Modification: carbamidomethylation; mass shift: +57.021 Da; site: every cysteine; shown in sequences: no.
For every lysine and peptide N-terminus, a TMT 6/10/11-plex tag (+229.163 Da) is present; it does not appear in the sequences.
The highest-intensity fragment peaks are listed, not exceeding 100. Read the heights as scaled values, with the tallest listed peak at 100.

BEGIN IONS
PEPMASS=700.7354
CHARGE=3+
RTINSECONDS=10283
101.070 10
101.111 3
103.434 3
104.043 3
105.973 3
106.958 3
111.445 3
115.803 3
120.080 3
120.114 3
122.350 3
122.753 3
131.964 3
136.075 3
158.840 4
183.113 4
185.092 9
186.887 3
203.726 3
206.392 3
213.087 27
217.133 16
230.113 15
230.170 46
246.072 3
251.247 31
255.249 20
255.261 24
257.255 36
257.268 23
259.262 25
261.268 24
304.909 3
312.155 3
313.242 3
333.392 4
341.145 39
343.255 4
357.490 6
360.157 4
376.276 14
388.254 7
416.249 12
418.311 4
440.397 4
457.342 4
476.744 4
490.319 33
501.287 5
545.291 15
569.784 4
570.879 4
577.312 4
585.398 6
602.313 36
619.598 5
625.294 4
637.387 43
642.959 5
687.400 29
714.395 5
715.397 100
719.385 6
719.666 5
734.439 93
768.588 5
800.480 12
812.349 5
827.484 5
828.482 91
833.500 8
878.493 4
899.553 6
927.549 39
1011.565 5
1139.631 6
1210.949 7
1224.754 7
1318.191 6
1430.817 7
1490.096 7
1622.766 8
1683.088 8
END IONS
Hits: {"WEGLIVPDQVPFNK": "99%"}
Modifications: only the fixed ones; Monoisotopic mass: 2099.1821 Da; Protein: E2 ubiquitin-conjugating enzyme (MGAL_10B004795, A0A8B6HL49)
Fragment ions:
376.276 y1
490.319 y2
637.387 y3
734.439 y4
833.500 y5
416.249 b1
545.291 b2
602.313 b3
715.397 b4
828.482 b5
927.549 b6
1139.631 b8
388.254 a1
687.400 a4
899.553 a6
185.092 int. PD-CO
213.087 int. PD
312.155 int. VPD
341.145 int. PDQ
101.070 Q immonium
120.080 F immonium
230.170 tag ion

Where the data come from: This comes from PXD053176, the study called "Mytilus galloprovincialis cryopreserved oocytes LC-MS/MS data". This one is from Mytilus galloprovincialis. Experimental condition: material: oocytes; multiplexed conditions: seawater control, DMSO 1.5 M, ethylene glycol 1.5 M, each cryoprotectant with flash freezing or monitored slow freezing; fraction: 6. Proteolysis was carried out with trypsin. Instrument used: LTQ Orbitrap Elite.